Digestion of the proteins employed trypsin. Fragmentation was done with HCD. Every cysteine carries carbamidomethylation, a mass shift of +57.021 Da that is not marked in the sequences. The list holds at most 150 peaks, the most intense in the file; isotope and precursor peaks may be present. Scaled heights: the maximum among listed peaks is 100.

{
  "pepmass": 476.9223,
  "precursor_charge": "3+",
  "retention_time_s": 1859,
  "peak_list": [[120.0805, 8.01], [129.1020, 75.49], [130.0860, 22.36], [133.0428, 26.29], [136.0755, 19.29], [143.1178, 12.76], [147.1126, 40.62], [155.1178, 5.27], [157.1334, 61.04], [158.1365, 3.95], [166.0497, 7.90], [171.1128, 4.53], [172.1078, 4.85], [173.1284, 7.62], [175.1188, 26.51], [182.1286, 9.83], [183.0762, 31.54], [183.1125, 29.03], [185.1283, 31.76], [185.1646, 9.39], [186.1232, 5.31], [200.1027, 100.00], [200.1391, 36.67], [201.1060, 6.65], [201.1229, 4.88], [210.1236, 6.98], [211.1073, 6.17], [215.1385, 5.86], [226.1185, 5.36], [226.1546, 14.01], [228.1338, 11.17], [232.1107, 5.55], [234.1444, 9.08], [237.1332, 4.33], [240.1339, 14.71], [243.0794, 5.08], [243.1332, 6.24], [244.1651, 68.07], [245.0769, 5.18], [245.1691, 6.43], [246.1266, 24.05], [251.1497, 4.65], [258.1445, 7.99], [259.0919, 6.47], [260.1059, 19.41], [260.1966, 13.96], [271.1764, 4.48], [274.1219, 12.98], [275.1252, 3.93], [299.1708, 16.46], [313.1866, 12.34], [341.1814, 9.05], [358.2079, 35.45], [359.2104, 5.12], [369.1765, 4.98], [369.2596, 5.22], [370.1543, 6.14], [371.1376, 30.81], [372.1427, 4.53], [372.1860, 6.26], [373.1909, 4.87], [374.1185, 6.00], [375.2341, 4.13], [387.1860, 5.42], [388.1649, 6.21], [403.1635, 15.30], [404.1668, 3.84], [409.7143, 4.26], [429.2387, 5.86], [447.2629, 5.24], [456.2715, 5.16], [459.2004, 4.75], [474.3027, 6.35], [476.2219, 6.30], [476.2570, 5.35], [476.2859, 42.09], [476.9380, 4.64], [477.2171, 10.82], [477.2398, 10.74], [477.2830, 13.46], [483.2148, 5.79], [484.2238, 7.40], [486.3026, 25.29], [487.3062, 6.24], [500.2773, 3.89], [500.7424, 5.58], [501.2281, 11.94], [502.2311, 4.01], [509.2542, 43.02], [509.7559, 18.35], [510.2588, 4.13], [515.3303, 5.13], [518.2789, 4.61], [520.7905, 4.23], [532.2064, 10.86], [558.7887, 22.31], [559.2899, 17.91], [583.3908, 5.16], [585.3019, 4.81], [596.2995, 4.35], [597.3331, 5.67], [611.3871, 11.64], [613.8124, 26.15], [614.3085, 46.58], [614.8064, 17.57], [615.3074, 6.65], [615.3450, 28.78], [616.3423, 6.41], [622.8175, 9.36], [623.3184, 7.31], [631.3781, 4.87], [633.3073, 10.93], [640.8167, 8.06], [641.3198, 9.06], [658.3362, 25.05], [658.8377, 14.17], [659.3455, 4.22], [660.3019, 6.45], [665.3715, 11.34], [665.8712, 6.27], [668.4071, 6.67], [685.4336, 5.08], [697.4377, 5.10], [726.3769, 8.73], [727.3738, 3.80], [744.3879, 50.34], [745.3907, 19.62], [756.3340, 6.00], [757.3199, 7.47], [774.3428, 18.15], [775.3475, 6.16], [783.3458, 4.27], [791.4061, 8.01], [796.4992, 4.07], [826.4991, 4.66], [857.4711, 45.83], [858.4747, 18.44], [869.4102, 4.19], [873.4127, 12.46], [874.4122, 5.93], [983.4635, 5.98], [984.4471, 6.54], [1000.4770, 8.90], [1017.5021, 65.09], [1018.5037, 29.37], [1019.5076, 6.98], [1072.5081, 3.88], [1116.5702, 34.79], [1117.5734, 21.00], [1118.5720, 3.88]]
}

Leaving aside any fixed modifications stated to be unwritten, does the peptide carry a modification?
Nope.

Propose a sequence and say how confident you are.
1. IAQVCLEEKNPK [0.99]

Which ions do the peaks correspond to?
200.1027 int(AQ)
129.1020 y1-H2O
244.1651 y2
1017.5021 y8
157.1334 a2
744.3879 y6
614.3085 y10-NH3^2
857.4711 y7
509.2542 y8^2
147.1126 y1
200.1391 int(QV-CO)
358.2079 y3
1116.5702 y9
185.1283 b2
1018.5037 y8 13C
615.3450 y5
133.0428 imm(C(cam))
613.8124 y10-H2O^2
486.3026 y4
658.3362 y11^2
246.1266 int(CL-CO)
130.0860 y1-NH3
558.7887 y9^2
1117.5734 y9 13C
745.3907 y6 13C
260.1059 int(VC)
858.4747 y7 13C
509.7559 y8^2 13C
559.2899 y9^2 13C
614.8064 y10-NH3^2 13C
299.1708 y5-H2O^2
403.1635 int(CLE)
240.1339 int(EK-H2O)
658.8377 y11^2 13C
226.1546 y2-H2O
274.1219 int(CL)
313.1866 b3
501.2281 int(EEKN)
228.1338 int(QV)
633.3073 b11-NH3^2
532.2064 int(CLEE)
622.8175 y10^2
341.1814 y3-NH3
1000.4770 y8-NH3
726.3769 y6-H2O
258.1445 int(EK)
623.3184 y10^2 13C
1019.5076 y8 13C2
615.3074 y10-NH3^2 13C2
201.1060 int(AQ) 13C
259.0919 int(EE)
245.1691 y2 13C
372.1860 int(EKN)
487.3062 y4 13C
243.1332 int(LE)
388.1649 int(QVC)
215.1385 int(LE-CO)
429.2387 y7^2
597.3331 y5-H2O
500.7424 y8-NH3^2
232.1107 int(VC-CO)
387.1860 int(EEK)
359.2104 y3 13C
369.1765 int(EEK-H2O)
373.1909 int(VCL)
172.1078 int(AQ-CO)
459.2004 int(AQVC)
659.3455 y11^2 13C2
510.2588 y8^2 13C2
502.2311 int(VCLE)
158.1365 a2 13C
275.1252 int(CL) 13C
1118.5720 y9 13C2
404.1668 int(CLE) 13C
727.3738 y6-H2O 13C